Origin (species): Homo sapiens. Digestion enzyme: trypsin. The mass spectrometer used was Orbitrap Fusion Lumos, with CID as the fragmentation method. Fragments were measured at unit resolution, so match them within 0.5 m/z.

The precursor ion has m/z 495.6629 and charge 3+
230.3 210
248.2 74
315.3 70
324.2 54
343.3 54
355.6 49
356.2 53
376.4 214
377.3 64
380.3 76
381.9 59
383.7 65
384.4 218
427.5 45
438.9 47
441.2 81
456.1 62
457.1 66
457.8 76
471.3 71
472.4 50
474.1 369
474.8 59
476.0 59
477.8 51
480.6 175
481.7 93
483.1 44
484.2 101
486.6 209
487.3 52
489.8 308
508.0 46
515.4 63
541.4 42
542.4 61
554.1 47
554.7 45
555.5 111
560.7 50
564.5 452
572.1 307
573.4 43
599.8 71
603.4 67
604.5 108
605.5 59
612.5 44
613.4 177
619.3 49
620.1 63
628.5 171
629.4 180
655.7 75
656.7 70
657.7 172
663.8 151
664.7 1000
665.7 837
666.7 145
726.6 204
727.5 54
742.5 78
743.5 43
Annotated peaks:
y(1)	376.4
y(8) 2+	572.1
b(1)	343.3
b(2)	471.3
b(3)	542.4
b(4)	613.4
b(5)	726.6
b(8) 2+	555.5
y(3)-H2O	628.5
y(3)-NH3	629.4
prec-H2O 3+	489.8
y(1) 13C	377.3
b(5) 13C	727.5
Putative peptide: (+229.16)-LQAALINRK(+229.16)
Reliability: 99%
Mods: a TMT 6/10/11-plex tag on the N-terminus and a TMT 6/10/11-plex tag on K9; Mass error: +4.3 ppm; Intensity explained: 24%; From protein: Golgin subfamily B member 1 (GOLGB1, Q14789); Position in protein: 995-1003; Taxon: Homo sapiens; Neutral mass: 1483.967 Da; Stretches of unproven order: I6-R8